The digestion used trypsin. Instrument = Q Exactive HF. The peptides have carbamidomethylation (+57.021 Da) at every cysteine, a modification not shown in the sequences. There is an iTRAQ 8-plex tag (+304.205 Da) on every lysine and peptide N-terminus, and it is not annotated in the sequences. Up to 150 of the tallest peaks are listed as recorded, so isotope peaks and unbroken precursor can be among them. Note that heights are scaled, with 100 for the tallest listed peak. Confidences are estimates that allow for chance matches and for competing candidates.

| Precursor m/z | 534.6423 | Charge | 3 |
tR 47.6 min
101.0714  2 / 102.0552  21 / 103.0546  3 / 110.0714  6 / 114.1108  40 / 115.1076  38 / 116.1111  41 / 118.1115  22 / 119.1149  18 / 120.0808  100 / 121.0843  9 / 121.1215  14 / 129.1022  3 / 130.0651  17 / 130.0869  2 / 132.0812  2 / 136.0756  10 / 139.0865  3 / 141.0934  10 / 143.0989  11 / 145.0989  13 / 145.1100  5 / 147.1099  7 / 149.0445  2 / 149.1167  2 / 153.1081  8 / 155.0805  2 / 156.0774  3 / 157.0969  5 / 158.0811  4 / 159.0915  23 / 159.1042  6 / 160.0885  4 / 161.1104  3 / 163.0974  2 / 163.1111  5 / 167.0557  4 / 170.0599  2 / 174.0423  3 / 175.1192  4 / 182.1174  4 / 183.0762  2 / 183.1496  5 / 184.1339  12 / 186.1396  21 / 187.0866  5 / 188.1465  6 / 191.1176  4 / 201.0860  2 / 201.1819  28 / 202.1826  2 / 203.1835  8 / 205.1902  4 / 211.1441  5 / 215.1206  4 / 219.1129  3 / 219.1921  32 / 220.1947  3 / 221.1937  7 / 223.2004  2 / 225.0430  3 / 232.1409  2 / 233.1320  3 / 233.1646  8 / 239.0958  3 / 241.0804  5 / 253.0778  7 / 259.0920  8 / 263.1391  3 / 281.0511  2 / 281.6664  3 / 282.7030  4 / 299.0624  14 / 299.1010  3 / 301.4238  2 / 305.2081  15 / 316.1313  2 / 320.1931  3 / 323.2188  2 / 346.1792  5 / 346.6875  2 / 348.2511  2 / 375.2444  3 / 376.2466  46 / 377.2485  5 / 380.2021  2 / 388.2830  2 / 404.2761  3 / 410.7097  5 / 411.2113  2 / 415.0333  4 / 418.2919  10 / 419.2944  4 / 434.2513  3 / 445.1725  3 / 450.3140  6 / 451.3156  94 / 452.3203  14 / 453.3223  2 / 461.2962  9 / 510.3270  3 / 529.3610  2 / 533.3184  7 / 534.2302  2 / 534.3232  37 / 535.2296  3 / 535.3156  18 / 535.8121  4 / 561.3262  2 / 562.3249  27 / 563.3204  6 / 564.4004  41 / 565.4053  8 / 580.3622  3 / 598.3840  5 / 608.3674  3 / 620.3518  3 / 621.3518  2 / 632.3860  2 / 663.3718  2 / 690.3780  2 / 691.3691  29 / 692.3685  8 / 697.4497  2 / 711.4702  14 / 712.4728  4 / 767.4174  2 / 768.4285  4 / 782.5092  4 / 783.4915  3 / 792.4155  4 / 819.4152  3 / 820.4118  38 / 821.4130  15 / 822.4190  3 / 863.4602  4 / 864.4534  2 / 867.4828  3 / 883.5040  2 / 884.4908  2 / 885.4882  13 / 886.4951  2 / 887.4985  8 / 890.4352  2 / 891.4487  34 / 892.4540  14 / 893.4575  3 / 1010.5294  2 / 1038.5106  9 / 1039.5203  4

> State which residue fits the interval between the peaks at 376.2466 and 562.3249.
The gap is 186.0783, which matches tryptophan (W), residue mass 186.0793.

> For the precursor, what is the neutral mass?
1600.905 Da; that is (m/z − 1.00728) times 3.

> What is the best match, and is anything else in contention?
1. AWEEAFLK 99%

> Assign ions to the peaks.
102.0552 is Imm-E, 114.1108 is tag reporter, 115.1076 is tag reporter, 116.1111 is tag reporter, 118.1115 is tag reporter, 119.1149 is tag reporter, 121.1215 is tag reporter, 159.0915 is Imm-W, 183.0762 is int. EA-18, 191.1176 is int. AF-28, 201.0860 is int. EA, 219.1129 is int. AF, 241.0804 is int. EE-18, 259.0920 is int. EE, 282.7030 is y2(2+), 348.2511 is a1, 376.2466 is b1, 377.2485 is b1+i, 445.1725 is int. WEE, 451.3156 is y1, 452.3203 is y1+i, 453.3223 is y1+2i, 562.3249 is b2, 564.4004 is y2, 565.4053 is y2+i, 663.3718 is a3, 691.3691 is b3, 692.3685 is b3+i, 711.4702 is y3, 712.4728 is y3+i, 782.5092 is y4, 792.4155 is a4, 820.4118 is b4, 821.4130 is b4+i, 822.4190 is b4+2i, 891.4487 is b5, 892.4540 is b5+i, 893.4575 is b5+2i, 1038.5106 is b6, 1039.5203 is b6+i

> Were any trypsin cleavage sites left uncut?
It has none.

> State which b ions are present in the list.
b1, b2, b3, b4, b5 and b6.

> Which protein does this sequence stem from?
Niemann-pick C1 (C7M84_020508, A0A3R7MH51), residues 514 to 521.

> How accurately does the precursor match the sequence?
Error -1.5 ppm vs. calculated m/z 534.6431.